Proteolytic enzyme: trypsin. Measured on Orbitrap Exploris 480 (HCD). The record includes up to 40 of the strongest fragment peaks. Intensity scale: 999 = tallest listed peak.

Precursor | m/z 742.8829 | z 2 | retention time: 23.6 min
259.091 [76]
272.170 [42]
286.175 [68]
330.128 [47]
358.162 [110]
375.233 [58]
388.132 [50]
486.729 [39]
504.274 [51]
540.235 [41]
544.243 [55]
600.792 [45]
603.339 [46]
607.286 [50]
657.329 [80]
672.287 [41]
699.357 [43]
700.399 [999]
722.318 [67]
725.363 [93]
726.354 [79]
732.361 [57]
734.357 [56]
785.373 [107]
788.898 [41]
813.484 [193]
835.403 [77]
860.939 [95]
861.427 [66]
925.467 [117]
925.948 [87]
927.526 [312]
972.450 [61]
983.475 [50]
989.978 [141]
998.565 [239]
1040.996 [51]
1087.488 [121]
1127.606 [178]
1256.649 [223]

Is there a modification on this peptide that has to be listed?
None.

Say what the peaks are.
[(375.233, "y(3)+"), (504.274, "y(4)+"), (700.399, "y(6)+"), (813.484, "y(7)+"), (927.526, "y(8)+"), (998.565, "y(9)+"), (1127.606, "y(10)+"), (1256.649, "y(11)+"), (358.162, "b(3)+"), (672.287, "b(6)+"), (785.373, "b(7)+"), (540.235, "b(5)-H2O+"), (259.091, "internal EE"), (330.128, "internal EEA"), (388.132, "internal EEE")]

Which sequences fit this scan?
  VEEEANLPVESLR | 99%

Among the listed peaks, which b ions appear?
b3, b6 and b7.

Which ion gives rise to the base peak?
For m/z 700.399, the assignment is y(6)+: the last 6 residues (PVESLR), charge 1+.

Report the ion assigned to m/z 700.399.
At m/z 700.399 the ion is y(6)+, which denotes the last 6 residues (PVESLR), charge 1+.

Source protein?
RNA polymerase sigma factor RpoD (rpoD, P17531), residues 442 to 454; it is shared, with other genes numbering 1.